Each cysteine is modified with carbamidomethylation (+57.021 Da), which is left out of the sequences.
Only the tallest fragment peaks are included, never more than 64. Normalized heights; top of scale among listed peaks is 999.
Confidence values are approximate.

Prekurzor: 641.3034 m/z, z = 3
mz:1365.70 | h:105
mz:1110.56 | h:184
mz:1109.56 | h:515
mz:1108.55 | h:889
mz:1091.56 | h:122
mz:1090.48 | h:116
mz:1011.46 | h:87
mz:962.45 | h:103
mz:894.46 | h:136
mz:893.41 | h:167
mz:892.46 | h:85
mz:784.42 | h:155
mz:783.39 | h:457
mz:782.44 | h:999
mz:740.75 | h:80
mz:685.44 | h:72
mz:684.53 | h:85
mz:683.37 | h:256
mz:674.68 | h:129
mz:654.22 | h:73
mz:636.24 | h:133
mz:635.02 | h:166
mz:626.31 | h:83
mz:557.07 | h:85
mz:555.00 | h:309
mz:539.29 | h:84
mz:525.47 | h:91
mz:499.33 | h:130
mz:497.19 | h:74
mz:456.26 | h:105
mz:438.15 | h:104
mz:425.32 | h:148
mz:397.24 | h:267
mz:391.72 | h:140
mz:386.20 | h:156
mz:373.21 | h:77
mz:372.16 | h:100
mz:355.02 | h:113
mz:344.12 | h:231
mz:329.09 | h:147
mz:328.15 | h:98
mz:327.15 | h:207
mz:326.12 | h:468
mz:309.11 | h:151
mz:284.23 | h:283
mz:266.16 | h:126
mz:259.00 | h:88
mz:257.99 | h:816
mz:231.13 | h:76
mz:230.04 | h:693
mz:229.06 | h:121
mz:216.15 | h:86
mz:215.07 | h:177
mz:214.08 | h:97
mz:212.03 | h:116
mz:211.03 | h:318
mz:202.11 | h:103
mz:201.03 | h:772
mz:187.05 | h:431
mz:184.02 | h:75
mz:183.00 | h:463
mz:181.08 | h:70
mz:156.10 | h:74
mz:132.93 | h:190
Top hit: EVN[Deamidated]VNPCPTQPCQLHK, high, 95%
PTMs: deamidation on N3; Elemental formula: C80H128N24O27S2; Calculated monoisotopic mass: 1920.8822 Da; Precursor mass error: +3.2 ppm; Matched intensity: 52%; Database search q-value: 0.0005; Measured neutral mass: 1920.888 Da
Assigned peaks: y2 (284.23), y3 (397.24), y6 (782.44), y6++ (391.72), y8 (1011.46), y9 (1108.55), y9++ (555.00), y10++ (635.02), y11 (1365.70), y11++ (683.37), y12++ (740.75), b2 (229.06), b3 (344.12), b6 (654.22), y2-H2O (266.16), y7-H2O (892.46), y9-NH3 (1091.56), b2-H2O (211.03), b3-H2O (326.12), b5-H2O (539.29), a2 (201.03), y7-NH3 or b8-H2O (893.41), y6 iso1 (783.39), y9 iso1 (1109.56)

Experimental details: Biological source: Sus scrofa domesticus. Sample details: strain: Yorkshire; material: seminal plasma extracellular vesicles; extract: ultracentrifugation-isolated vesicles, urea lysis, FASP trypsin digest. The peptides result from digestion with trypsin. The peptide ions were fragmented by HCD; the mass spectrometer was Orbitrap Fusion. The fragment scans are low resolution (about ±0.5 m/z).